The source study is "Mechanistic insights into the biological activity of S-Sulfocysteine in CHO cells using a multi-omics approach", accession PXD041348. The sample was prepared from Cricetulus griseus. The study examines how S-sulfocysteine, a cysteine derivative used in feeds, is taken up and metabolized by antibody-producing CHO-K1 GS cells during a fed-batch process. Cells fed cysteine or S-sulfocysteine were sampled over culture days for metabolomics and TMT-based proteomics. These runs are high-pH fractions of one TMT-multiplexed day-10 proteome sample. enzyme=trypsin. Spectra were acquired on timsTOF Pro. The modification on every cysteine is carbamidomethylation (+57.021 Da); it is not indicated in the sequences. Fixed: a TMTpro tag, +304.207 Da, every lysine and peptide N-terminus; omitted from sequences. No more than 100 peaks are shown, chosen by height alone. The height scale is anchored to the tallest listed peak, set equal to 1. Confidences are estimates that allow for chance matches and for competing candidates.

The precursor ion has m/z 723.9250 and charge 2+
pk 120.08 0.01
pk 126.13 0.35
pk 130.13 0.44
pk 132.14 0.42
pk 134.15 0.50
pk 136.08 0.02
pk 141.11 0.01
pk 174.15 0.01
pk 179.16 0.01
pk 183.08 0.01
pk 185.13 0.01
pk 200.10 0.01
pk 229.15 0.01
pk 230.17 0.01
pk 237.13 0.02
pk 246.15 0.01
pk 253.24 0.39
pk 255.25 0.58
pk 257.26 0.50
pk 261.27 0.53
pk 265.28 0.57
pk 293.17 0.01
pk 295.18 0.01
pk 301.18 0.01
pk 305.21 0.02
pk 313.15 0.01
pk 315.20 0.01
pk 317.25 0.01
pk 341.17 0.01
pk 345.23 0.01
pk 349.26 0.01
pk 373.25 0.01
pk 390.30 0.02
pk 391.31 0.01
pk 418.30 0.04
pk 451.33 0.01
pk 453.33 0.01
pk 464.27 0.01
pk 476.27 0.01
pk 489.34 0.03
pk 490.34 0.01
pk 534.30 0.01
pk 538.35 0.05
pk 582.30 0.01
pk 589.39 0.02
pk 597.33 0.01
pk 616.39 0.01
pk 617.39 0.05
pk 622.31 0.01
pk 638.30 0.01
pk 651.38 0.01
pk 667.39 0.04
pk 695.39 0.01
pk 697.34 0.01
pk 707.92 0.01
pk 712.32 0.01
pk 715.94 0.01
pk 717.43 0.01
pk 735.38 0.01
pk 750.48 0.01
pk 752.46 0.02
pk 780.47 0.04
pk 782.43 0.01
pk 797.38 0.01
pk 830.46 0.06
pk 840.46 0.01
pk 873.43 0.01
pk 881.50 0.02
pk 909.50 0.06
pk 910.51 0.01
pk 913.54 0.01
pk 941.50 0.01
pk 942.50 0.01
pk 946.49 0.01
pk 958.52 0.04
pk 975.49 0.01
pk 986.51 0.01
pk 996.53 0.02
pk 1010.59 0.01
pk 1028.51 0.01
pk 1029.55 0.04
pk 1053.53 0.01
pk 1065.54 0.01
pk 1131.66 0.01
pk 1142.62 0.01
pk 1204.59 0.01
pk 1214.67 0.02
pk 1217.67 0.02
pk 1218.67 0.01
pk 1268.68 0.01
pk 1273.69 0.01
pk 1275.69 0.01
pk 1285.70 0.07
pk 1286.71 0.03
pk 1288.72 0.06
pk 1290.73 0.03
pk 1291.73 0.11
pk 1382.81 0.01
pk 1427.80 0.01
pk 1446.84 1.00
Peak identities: 1446.84 is p, 134.15 is reporter ion, 130.13 is reporter ion, 132.14 is reporter ion, 126.13 is reporter ion, 909.50 is b5, 830.46 is y4, 538.35 is y2, 617.39 is b3, 418.30 is b1, 958.52 is y5, 1029.55 is y6, 667.39 is y3, 780.47 is b4, 489.34 is b2, 390.30 is a1, 136.08 is imm. Y, 881.50 is a5, 752.46 is a4, 305.21 is whole tag, 996.53 is b6, 941.50 is y5-NH3, 451.33 is y1, 942.50 is y5-NH3 M+1, 910.51 is b5 M+1, 490.34 is b2 M+1, 391.31 is a1 M+1
Proposed peptides: {"LAQYESK": "90%"}
PTMs: only the fixed ones
Theoretical neutral mass: 1445.8375 Da
Precursor error: -1.4 ppm
Intensity explained: 50%
Bonds covered: 6 of 6
Measured neutral mass: 1445.835 Da
Stretches of unproven order: none